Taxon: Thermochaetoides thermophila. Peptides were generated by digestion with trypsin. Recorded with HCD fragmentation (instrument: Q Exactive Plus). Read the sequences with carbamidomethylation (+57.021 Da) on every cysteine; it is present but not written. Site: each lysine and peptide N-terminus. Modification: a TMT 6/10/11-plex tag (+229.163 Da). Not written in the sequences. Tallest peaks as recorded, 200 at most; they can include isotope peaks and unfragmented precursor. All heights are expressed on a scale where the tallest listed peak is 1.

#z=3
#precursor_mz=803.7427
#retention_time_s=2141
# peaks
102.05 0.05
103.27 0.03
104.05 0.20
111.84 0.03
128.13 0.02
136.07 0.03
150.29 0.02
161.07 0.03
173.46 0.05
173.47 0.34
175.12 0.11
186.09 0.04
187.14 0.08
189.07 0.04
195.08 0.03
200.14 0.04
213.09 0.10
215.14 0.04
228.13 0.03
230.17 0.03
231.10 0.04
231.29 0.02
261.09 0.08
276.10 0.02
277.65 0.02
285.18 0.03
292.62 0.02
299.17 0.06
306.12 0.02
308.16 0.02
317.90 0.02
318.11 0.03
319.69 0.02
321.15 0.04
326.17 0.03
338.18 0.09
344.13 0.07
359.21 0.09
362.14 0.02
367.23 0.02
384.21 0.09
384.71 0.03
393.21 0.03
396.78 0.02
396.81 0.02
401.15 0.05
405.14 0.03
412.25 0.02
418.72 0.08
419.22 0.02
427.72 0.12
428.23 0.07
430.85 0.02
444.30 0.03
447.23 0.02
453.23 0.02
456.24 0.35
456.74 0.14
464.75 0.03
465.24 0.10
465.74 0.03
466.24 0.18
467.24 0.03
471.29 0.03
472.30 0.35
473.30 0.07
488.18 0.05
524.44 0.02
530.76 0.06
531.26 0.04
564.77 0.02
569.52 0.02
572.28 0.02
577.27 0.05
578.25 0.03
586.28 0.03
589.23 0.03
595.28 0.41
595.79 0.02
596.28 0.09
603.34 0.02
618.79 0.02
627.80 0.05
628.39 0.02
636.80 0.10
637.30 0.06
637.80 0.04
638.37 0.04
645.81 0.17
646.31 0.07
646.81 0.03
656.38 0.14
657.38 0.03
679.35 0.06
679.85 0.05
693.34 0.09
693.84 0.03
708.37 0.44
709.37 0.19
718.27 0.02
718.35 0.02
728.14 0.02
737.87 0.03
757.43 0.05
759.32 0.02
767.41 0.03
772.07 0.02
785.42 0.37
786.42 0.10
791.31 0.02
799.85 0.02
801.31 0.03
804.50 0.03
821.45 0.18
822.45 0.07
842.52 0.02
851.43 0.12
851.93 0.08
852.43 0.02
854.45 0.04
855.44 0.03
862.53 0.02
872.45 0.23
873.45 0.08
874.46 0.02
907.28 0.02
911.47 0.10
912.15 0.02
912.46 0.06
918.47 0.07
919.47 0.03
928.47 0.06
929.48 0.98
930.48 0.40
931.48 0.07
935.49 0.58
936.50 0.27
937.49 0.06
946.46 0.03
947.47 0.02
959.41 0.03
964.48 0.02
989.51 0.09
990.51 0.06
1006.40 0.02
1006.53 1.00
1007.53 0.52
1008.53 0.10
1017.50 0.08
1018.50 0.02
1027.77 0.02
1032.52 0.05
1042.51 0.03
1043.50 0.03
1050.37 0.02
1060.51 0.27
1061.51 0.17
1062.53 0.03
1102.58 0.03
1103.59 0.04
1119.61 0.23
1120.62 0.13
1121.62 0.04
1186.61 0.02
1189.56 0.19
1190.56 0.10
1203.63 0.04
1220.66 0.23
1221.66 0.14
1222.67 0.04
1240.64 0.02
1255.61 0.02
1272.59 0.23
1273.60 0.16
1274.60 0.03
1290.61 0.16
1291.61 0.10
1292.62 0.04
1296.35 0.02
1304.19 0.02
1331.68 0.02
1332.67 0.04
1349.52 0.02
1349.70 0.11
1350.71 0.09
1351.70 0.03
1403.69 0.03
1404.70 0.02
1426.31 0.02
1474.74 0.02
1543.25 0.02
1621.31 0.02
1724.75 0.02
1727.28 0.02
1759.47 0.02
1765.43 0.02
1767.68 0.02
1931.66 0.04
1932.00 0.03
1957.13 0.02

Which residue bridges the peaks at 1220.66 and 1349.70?
The residue mass of glutamate (E) is 129.04, which matches the gap of 129.04.

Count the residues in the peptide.
19 amino acid residues.

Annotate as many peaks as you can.
E immonium (102.05), M immonium (104.05), reporter (128.13), Y immonium (136.07), internal GM-CO (161.07), y1 (175.12), internal AN (186.09), internal TI-CO (187.14), internal GM (189.07), internal NL-CO (200.14), internal ET-H2O (213.09), internal TI (215.14), internal NL (228.13), cleaved tag (230.17), internal ET (231.10), internal ME (261.09), internal SGM (276.10), internal IAN (299.17), internal GME (318.11), y2-NH3 (321.15), y2 (338.18), internal MET-H2O (344.13), b1 (359.21), internal MET (362.14), internal ESGM (405.14), internal IANL (412.25), a2 (444.30), y3 (466.24), y3 13C (467.24), b2 (472.30), b2 13C (473.30), y4-H2O (577.27), y4-NH3 (578.25), internal PSESGM (589.23), y4 (595.28), y4 13C (596.28), a4 (628.39), b4-H2O (638.37), b4 (656.38), b4 13C (657.38), y5 (708.37), y5 13C (709.37), a5 (757.43), b5-H2O (767.41), b5 (785.42), b5 13C (786.42), y6 (821.45), y6 13C (822.45), b6-H2O (854.45), b6-H2O 13C (855.44), b6 (872.45), b6 13C (873.45), b6 13C2 (874.46), b7-H2O (911.47), y7-NH3 (918.47), y7-NH3 13C (919.47), b7 (929.48), b7 13C (930.48), b7 13C2 (931.48), y7 (935.49), y7 13C (936.50), y7 13C2 (937.49), y8-NH3 (989.51), y8-NH3 13C (990.51), y8 (1006.53), y8 13C (1007.53), y8 13C2 (1008.53), y18-NH3++ (1017.50), a8 (1032.52), b8-H2O (1042.51), b8 (1060.51), b8 13C (1061.51), y9-NH3 (1102.58), y9-NH3 13C (1103.59), y9 (1119.61), y9 13C (1120.62), y9 13C2 (1121.62), b9 (1189.56), b9 13C (1190.56), y10-NH3 (1203.63), y10 (1220.66), y10 13C (1221.66), y10 13C2 (1222.67), b10-H2O (1272.59), b10-H2O 13C (1273.60), b10-H2O 13C2 (1274.60), b10 (1290.61), b10 13C (1291.61), b10 13C2 (1292.62), y11-H2O (1331.68), y11-NH3 (1332.67), y11 (1349.70), y11 13C (1350.71), y11 13C2 (1351.70), b11 (1403.69), b11 13C (1404.70), b12 (1474.74)

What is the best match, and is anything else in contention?
ELPSESGMETIANLIEQYR, probability 0.99

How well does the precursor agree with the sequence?
The calculated m/z is 803.7438, so the error is -1.4 ppm.

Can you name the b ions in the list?
b1, b2, b4, b5, b6, b7, b8, b9, b10, b11 and b12.

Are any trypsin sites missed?
Zero.

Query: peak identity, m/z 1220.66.
Ion y10 is the peak at m/z 1220.66: the last 10 residues (TIANLIEQYR), charge 1+.